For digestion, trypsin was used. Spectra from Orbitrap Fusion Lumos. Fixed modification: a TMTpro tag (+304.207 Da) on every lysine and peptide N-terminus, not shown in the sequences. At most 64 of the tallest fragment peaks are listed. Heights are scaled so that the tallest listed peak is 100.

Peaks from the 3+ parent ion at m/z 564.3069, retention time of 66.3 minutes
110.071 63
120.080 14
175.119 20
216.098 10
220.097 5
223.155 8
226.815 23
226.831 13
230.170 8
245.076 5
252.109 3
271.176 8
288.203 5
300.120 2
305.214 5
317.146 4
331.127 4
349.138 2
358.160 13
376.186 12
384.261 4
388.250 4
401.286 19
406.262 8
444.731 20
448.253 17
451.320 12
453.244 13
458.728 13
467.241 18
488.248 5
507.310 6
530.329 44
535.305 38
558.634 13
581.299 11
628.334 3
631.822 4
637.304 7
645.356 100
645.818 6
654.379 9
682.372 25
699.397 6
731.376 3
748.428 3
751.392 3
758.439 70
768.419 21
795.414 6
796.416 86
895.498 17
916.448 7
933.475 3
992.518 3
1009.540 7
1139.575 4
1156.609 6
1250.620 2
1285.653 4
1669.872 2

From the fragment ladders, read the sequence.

The neutral mass is 1689.899 Da for the 3+ precursor at m/z 564.3069.

y-ion ladder, read starting at the C-terminus, from H2O plus a proton (19.018):
y1 175.119: +156.101 = R
y2 288.203: +113.084 = L/I
y3 401.286: +113.083 = L/I
y4 530.329: +129.043 = E
y5 645.356: +115.027 = D
y6 758.439: +113.083 = L/I
y7 895.498: +137.059 = H
y8 1009.540: +114.042 = N
y9 1156.609: +147.069 = F
y10 1285.653: +129.044 = E
Taking the last y ion from MH+ leaves 405.25 = T with the terminal +304.21

b ions: N-terminus first, starting mass one proton (1.007):
b1 406.262: +405.255 = T with the terminal +304.21
b2 535.305: +129.043 = E
b3 682.372: +147.067 = F
b4 796.416: +114.044 = N
b5 933.475: +137.059 = H

So the match is TEFNHIDEIIR, and its mass works out to 1689.901 Da. Telling L from I takes more than these masses.

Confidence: 0.99
Assigned peaks:
immonium H	110.071
immonium F	120.080
y1	175.119
internal DE	245.076
internal NH	252.109
y2-NH3	271.176
y2	288.203
intact tag	305.214
internal IDE	358.160
y3-NH3	384.261
y3	401.286
b1	406.262
y7++	448.253
b5-NH3++	458.728
b5++	467.241
a2	507.310
y4	530.329
b2	535.305
precursor-NH3+++	558.634
b7++	581.299
y5-NH3	628.334
b8-NH3++	637.304
y5	645.356
b8++	645.818
a3	654.379
b3	682.372
y6	758.439
a4	768.419
b4	796.416
y7	895.498
b5-NH3	916.448
b5	933.475
y8-NH3	992.518
y8	1009.540
y9-NH3	1139.575
y9	1156.609
y10	1285.653